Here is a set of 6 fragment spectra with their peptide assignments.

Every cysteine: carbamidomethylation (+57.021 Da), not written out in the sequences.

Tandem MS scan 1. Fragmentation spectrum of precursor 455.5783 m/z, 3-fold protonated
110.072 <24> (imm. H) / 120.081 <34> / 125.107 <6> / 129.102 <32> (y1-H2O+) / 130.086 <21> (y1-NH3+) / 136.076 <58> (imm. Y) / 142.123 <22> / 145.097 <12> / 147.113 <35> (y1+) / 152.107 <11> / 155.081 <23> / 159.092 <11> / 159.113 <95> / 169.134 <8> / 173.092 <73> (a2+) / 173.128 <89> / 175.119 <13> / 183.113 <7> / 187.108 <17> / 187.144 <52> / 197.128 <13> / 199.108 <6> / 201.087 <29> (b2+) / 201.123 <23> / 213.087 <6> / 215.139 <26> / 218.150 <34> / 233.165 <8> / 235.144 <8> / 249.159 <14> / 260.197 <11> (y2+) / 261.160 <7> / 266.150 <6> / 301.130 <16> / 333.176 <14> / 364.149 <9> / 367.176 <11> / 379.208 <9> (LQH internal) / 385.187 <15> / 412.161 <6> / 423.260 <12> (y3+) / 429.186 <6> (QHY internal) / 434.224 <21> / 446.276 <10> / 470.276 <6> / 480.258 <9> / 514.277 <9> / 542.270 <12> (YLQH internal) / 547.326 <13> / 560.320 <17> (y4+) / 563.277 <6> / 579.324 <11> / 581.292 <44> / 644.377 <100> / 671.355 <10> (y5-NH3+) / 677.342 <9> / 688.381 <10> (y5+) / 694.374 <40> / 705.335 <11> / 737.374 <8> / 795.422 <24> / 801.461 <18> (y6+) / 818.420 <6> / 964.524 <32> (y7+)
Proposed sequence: AETVYLQHYLK [very high, 99%]
PTMs: none

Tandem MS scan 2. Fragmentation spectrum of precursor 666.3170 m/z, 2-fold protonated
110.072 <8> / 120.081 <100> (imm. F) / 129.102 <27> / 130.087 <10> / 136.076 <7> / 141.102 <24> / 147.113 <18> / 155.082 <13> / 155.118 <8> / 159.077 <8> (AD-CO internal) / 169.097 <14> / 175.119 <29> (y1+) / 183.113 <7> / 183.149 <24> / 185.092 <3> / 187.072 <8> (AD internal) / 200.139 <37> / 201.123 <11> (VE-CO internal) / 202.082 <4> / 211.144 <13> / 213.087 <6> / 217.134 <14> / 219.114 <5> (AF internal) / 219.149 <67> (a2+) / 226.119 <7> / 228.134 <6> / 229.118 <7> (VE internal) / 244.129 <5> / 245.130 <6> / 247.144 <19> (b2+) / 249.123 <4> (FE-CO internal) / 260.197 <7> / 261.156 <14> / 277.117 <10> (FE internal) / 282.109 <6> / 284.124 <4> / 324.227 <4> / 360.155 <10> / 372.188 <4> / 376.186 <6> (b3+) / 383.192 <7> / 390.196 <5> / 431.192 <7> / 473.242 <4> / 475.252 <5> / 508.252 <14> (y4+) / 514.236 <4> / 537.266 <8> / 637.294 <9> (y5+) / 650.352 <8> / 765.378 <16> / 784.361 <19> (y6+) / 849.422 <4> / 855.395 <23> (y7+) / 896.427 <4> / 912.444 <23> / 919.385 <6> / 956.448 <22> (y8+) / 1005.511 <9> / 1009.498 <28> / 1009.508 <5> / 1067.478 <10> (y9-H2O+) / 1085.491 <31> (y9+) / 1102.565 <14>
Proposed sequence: FVETAFEFADR [very high, 99%]
PTMs: none

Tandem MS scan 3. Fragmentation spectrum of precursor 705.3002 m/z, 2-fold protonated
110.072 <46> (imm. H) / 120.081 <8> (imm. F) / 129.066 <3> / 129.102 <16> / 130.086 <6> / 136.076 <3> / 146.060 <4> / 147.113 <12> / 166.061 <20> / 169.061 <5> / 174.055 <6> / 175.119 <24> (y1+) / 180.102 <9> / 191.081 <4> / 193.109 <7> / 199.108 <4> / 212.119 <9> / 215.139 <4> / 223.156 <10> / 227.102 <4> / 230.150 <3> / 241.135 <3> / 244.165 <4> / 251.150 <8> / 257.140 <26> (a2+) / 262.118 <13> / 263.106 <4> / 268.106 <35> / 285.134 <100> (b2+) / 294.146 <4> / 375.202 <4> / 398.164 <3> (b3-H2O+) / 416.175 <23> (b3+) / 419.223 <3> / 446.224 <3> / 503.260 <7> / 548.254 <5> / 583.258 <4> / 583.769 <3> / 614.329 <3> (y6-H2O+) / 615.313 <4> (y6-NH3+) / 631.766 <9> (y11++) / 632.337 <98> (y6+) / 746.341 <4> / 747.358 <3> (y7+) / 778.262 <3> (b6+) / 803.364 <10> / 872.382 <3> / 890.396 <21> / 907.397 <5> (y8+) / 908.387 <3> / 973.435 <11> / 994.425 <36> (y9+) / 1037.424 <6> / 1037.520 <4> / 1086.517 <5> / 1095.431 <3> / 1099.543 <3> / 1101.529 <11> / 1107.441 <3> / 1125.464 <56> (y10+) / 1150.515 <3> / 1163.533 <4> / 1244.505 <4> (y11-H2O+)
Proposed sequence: FHMSCDPSSSVR [very high, 99%]
PTMs: only the fixed ones

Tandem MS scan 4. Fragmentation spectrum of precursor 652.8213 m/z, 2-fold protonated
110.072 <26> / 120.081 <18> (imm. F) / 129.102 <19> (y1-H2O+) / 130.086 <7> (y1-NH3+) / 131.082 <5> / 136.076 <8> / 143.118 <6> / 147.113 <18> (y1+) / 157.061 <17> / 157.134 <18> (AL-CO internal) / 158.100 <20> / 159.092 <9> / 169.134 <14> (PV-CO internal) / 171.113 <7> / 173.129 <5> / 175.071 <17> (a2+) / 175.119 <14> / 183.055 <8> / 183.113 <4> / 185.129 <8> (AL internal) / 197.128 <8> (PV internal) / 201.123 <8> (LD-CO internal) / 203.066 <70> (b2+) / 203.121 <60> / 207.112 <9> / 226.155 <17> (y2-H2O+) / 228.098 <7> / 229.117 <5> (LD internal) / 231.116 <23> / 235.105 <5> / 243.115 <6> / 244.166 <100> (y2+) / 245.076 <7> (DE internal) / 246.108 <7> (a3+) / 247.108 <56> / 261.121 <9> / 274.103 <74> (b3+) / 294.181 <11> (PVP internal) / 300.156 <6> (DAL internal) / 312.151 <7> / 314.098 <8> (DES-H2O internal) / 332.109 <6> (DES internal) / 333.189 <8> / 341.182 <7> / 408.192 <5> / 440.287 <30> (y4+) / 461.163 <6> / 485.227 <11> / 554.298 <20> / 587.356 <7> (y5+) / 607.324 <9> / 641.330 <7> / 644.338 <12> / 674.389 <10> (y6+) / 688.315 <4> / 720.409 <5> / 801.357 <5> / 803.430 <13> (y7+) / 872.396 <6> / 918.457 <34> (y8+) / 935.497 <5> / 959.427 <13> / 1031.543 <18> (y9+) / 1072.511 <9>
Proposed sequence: SDALDESFPVPK [very high, 99%]
PTMs: none

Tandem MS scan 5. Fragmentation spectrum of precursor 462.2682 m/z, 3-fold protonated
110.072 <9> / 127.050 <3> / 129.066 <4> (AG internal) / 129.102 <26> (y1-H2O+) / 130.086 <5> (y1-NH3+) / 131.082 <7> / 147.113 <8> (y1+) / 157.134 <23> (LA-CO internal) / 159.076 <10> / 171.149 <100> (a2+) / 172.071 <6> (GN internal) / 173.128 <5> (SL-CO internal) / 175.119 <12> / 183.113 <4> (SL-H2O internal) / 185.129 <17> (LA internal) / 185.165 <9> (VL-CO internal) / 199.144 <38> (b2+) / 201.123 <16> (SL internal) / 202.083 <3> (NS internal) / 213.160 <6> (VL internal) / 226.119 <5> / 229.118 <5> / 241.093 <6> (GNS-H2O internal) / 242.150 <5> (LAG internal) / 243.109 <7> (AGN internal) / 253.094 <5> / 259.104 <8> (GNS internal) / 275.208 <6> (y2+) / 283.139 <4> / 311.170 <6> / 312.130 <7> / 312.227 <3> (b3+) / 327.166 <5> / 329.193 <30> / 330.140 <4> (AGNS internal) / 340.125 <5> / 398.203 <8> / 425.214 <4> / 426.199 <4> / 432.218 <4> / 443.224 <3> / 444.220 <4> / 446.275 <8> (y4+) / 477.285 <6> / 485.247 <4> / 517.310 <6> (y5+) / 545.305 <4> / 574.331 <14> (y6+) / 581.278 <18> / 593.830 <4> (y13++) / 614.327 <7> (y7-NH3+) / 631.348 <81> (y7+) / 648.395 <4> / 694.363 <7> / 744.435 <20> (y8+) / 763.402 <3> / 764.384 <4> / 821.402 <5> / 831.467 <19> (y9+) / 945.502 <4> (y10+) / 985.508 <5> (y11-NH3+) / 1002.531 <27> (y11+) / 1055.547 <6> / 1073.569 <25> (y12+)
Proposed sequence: VVLAGNSLGGAGNKK [very high, 99%]
PTMs: none

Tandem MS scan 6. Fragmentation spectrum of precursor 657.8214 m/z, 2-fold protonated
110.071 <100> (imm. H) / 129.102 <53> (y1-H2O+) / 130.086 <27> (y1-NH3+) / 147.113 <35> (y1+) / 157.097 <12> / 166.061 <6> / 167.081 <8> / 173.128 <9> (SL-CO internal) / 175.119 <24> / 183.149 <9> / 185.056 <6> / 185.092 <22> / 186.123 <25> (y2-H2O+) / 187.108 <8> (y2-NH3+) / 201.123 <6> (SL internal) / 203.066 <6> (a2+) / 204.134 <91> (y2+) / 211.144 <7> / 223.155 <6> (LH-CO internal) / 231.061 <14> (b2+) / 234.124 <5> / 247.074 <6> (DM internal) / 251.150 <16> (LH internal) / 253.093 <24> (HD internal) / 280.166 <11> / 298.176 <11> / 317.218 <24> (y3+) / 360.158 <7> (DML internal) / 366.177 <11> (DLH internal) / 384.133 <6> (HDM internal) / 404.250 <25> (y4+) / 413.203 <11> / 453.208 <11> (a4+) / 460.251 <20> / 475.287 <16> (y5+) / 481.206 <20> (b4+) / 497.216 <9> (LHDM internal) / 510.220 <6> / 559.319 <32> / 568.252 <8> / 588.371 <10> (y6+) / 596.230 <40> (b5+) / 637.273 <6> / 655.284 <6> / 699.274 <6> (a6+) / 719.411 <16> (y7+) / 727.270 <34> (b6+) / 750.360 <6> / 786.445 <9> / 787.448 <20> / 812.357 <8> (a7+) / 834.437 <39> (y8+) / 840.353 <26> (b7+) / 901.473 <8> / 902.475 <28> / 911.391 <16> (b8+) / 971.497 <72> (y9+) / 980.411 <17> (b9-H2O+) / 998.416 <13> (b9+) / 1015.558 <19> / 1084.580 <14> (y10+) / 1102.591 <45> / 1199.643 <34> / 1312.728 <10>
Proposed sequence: DDLHDMLASLGK [very high, 99%]
PTMs: none

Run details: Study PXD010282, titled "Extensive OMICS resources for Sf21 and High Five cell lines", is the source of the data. The study covers Spodoptera frugiperda and Trichoplusia ni. Proteins were subjected to digestion with trypsin. Where isotope peaks gave a fragment's charge, it was converted to its singly charged m/z.